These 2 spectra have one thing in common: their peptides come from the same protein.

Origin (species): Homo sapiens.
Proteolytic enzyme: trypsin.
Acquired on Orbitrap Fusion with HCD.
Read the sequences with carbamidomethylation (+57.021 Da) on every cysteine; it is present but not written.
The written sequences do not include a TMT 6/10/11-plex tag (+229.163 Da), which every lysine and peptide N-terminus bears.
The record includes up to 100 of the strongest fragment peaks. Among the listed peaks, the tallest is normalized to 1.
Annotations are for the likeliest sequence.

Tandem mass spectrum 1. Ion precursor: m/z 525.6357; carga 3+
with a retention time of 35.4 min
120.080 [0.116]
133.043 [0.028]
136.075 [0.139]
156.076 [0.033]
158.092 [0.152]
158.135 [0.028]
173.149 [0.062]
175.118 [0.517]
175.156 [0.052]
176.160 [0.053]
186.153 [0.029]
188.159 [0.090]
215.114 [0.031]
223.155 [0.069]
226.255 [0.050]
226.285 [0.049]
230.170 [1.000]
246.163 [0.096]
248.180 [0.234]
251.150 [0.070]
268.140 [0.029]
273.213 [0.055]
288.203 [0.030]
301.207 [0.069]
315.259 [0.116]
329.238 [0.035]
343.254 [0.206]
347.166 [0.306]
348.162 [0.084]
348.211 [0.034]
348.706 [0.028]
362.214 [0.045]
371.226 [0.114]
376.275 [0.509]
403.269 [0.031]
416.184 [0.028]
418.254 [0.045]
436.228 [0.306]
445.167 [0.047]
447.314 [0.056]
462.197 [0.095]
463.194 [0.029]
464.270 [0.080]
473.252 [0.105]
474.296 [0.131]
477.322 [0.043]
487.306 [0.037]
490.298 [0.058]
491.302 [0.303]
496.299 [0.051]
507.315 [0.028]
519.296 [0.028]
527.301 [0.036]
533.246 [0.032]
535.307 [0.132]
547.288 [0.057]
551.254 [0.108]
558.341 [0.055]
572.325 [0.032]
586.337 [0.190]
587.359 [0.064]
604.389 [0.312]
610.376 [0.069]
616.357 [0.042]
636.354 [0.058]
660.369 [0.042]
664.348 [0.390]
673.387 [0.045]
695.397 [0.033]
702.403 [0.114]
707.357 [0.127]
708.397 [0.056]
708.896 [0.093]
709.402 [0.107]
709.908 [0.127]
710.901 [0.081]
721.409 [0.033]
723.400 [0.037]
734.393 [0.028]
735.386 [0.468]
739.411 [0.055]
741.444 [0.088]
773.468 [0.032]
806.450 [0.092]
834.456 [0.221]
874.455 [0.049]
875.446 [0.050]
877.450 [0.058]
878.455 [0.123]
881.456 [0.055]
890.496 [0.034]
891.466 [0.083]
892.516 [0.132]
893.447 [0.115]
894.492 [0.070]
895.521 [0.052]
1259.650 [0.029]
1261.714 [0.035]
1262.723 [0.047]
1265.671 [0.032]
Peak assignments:
- 376.275: y1
- 491.302: y2
- 604.389: y3
- 741.444: y4
- 371.226: y4++
- 301.207: b1
- 464.270: b2
- 535.307: b3
- 664.348: b4
- 735.386: b5
- 834.456: b6
- 587.359: y3-NH3
- 273.213: a1
- 507.315: a3
- 636.354: a4
- 136.075: imm. Y
- 230.170: tag ion
Plausible peptides:
  AYAEAVHLDK, high

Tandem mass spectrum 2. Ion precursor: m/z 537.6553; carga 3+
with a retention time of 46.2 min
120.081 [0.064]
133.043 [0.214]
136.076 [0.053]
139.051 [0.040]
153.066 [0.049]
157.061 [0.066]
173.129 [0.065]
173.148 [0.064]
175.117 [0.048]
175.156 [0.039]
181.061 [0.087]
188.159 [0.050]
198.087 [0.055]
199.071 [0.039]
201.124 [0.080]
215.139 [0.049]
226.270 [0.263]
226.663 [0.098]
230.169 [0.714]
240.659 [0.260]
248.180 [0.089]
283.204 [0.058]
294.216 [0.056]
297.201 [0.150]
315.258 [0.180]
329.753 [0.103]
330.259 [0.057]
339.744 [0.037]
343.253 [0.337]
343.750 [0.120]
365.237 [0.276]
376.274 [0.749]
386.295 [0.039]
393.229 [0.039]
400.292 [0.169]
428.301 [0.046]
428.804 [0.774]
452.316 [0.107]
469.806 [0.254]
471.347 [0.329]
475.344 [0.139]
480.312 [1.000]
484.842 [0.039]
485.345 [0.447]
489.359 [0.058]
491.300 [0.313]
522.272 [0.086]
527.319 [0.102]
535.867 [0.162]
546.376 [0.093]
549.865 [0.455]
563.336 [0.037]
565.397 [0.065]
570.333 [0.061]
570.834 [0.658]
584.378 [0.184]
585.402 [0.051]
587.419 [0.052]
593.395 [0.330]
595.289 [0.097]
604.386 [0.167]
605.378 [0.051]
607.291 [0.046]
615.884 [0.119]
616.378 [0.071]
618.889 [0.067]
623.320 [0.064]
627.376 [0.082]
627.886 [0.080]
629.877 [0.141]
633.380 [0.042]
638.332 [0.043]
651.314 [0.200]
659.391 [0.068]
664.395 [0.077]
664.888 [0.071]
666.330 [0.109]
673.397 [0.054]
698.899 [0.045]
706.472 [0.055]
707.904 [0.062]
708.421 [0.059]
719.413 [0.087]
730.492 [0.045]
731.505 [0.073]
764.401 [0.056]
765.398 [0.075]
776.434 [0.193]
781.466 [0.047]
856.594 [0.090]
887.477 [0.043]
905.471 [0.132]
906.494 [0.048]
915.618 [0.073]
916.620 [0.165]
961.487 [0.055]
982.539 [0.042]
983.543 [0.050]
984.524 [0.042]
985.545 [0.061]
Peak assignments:
- 376.274: y1
- 491.300: y2
- 604.386: y3
- 719.413: y4
- 776.434: y5
- 905.471: y6
- 343.253: b1
- 480.312: b2
- 240.659: b2++
- 593.395: b3
- 297.201: b3++
- 706.472: b4
- 315.258: a1
- 452.316: a2
- 565.397: a3
- 230.169: tag ion
Plausible peptides:
  IHLLEGDLDK, high

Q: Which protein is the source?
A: BBSome complex member BBS4 (BBS4, Q96RK4).

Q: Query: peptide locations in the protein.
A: IHLLEGDLDK (177-186), AYAEAVHLDK (360-369).

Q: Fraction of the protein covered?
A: That is 20 of 519 residues, so 4%.